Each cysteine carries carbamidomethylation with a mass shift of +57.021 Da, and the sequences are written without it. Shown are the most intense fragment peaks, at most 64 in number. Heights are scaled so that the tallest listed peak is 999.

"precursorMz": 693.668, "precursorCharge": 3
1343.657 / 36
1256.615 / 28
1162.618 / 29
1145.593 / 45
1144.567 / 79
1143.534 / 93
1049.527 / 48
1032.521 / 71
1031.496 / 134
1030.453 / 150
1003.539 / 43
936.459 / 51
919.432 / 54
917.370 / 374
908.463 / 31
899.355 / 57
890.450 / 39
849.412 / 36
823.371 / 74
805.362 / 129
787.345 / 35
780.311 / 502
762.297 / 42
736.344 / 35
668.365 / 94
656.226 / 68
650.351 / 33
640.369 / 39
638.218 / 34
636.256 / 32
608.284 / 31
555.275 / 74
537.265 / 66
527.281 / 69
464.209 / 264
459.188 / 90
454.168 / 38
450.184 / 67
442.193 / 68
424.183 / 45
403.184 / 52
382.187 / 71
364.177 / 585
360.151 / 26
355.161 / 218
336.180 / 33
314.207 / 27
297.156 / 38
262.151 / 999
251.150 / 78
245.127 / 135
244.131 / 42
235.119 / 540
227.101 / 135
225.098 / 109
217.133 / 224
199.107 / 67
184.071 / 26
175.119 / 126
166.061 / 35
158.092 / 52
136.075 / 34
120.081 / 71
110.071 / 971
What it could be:
  HPFPEQSLLIHSGGDSDSR (prob. 0.99)
Modifications: none
Share of listed intensity explained: 86%
Backbone bonds with an ion: 13 of 18
Order taken from the database: H1-P2, P4-E5, S12-G13, G14-D15, S16-D17
Interpreted peaks: {"262.151": "y2", "110.071": "imm H", "364.177": "b3-H2O", "235.119": "b2", "780.311": "y8", "917.370": "y9", "464.209": "y4", "355.161": "int(PEQ)", "1030.453": "y10", "227.101": "int(PE)", "245.127": "y2-NH3", "805.362": "b7-H2O", "175.119": "y1", "225.098": "int(HS)", "668.365": "int(PEQSLL)", "1143.534": "y11", "459.188": "y9^2+", "251.150": "int(IH)", "555.275": "int(PEQSL)", "823.371": "b7", "120.081": "imm F", "382.187": "b3", "1032.521": "b9-NH3", "442.193": "int(PEQS)", "199.107": "int(PE-CO)", "450.184": "y9-H2O^2+", "899.355": "y9-H2O", "919.432": "b8-NH3", "158.092": "y1-NH3", "403.184": "b7-H2O^2+", "936.459": "b8", "1049.527": "b9", "1145.593": "b10-NH3", "762.297": "y8-H2O", "1343.657": "y13", "849.412": "y16^2+", "736.344": "b6", "650.351": "b11^2+", "636.256": "y6", "608.284": "b5", "908.463": "a8", "1162.618": "b10", "1256.615": "y12", "314.207": "int(SLL)", "360.151": "y3-NH3"}

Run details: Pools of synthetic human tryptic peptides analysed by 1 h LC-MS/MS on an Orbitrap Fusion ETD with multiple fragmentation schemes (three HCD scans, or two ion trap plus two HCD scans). Recorded for this sample: run type: standard. These are HCD spectra. Sample: chemically synthesised peptides.